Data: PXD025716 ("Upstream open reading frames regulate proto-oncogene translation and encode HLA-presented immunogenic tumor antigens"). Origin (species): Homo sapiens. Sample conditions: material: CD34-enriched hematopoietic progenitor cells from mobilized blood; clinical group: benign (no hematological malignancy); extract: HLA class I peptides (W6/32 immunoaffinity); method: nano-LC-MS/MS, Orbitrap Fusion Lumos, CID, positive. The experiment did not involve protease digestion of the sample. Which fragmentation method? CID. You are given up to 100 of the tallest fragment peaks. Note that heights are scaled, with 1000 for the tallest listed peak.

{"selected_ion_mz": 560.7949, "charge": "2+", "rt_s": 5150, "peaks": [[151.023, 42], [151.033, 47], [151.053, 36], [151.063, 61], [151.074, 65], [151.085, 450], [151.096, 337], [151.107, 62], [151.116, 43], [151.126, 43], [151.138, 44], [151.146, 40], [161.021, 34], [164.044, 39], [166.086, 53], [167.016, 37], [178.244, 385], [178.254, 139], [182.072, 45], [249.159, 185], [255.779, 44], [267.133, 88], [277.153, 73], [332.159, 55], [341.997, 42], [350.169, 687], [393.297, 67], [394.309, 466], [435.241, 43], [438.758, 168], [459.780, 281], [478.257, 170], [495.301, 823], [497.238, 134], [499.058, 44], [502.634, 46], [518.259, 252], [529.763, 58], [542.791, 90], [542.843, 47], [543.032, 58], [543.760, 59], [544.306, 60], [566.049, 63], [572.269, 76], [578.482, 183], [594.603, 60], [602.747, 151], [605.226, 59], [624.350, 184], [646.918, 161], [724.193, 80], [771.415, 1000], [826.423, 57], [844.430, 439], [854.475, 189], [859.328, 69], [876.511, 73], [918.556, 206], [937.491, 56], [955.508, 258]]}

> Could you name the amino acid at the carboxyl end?
The residue is phenylalanine (F).

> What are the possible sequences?
YLPHLFPSF
ID confidence: 0.99
Could also be: none

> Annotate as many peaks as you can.
166.086: y1+
249.159: a2+
277.153: b2+
332.159: y3-H2O+
350.169: y3+
478.257: b8++
497.238: y4+
624.350: b5+
771.415: b6+
826.423: y7-H2O+
844.430: y7+
937.491: b8-H2O+
955.508: b8+

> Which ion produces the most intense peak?
What appears at m/z 771.415 is b6+, namely the first 6 residues (YLPHLF), charge 1+.

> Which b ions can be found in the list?
b2, b5, b6 and b8.

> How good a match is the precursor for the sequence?
Referenced to the computed m/z of 560.7949, the error is -0.1 ppm.